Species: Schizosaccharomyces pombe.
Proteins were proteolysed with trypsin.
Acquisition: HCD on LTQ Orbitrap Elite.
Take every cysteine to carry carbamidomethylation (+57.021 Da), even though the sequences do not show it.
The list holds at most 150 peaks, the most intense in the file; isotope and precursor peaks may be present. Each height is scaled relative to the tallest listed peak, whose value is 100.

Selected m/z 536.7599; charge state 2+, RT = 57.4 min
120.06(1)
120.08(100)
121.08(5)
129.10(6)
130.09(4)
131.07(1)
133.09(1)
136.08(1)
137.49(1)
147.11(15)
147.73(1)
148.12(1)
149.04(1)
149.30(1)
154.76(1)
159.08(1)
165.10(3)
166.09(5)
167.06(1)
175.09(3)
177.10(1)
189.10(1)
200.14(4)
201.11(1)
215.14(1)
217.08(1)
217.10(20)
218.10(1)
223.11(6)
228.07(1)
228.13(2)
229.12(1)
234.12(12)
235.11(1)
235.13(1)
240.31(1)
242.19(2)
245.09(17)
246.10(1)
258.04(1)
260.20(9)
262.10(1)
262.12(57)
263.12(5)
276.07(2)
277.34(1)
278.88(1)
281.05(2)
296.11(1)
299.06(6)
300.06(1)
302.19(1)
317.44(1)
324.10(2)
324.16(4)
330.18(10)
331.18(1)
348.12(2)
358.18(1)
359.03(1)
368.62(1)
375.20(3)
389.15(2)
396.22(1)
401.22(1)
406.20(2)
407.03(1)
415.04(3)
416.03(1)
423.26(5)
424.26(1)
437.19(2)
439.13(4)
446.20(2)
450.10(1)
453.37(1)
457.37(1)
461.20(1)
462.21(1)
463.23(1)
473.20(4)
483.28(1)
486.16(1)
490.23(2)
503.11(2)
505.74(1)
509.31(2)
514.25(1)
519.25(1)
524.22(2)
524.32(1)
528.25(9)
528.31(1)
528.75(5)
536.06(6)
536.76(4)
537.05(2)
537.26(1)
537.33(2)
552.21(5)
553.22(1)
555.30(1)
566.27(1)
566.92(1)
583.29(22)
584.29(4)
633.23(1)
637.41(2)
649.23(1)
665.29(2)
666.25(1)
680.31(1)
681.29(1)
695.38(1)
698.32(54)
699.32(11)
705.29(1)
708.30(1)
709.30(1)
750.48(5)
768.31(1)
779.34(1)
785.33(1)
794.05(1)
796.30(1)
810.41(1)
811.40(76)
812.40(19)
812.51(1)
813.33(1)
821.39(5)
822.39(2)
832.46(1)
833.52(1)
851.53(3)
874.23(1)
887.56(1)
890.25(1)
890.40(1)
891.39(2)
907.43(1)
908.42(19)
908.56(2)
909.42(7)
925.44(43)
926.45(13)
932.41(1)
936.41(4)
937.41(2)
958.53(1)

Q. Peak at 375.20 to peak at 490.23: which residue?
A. It works out to 115.03, which fits aspartate (D) (residue mass 115.03).

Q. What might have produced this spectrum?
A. FNIDCYLK
Reliability: 99%

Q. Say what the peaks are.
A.
| m/z | ion |
|---|---|
| 147.11 | y1 |
| 260.20 | y2 |
| 423.26 | y3 |
| 583.29 | y4 |
| 698.32 | y5 |
| 811.40 | y6 |
| 406.20 | y6^2 |
| 925.44 | y7 |
| 463.23 | y7^2 |
| 262.12 | b2 |
| 375.20 | b3 |
| 490.23 | b4 |
| 813.33 | b6 |
| 129.10 | y1-H2O |
| 130.09 | y1-NH3 |
| 242.19 | y2-H2O |
| 680.31 | y5-H2O |
| 681.29 | y5-NH3 |
| 907.43 | y7-H2O |
| 908.42 | y7-NH3 |
| 245.09 | b2-NH3 |
| 358.18 | b3-NH3 |
| 473.20 | b4-NH3 |
| 633.23 | b5-NH3 |
| 796.30 | b6-NH3 |
| 234.12 | a2 |
| 785.33 | a6 |
| 528.25 | p-NH3^2 |
| 536.76 | p^2 |
| 200.14 | internal NI-CO |
| 228.13 | internal NI |
| 229.12 | internal ID |
| 276.07 | internal DC |
| 296.11 | internal CY-CO |
| 324.10 | internal CY |
| 389.15 | internal IDC |
| 437.19 | internal CYL |
| 439.13 | internal DCY |
| 552.21 | internal IDCY |
| 120.08 | immonium F |
| 136.08 | immonium Y |
| 121.08 | immonium F isotope |
| 148.12 | y1 isotope |
| 235.13 | a2 isotope |
| 246.10 | b2-NH3 isotope |
| 263.12 | b2 isotope |
| 424.26 | y3 isotope |
| 528.75 | p-NH3^2 isotope |
| 537.26 | p^2 isotope |
| 553.22 | internal IDCY isotope |
| 584.29 | y4 isotope |
| 699.32 | y5 isotope |
| 812.40 | y6 isotope |
| 909.42 | y7-NH3 isotope |
| 926.45 | y7 isotope |

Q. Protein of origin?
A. Elongator complex protein 1 (elp1, O59704), residues 879 to 886.

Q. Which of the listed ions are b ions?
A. b2, b3, b4 and b6.

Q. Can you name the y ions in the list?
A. y1, y2, y3, y4, y5, y6 and y7.

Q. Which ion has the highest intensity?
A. The m/z 120.08 peak is immonium F, meaning the immonium ion of phenylalanine.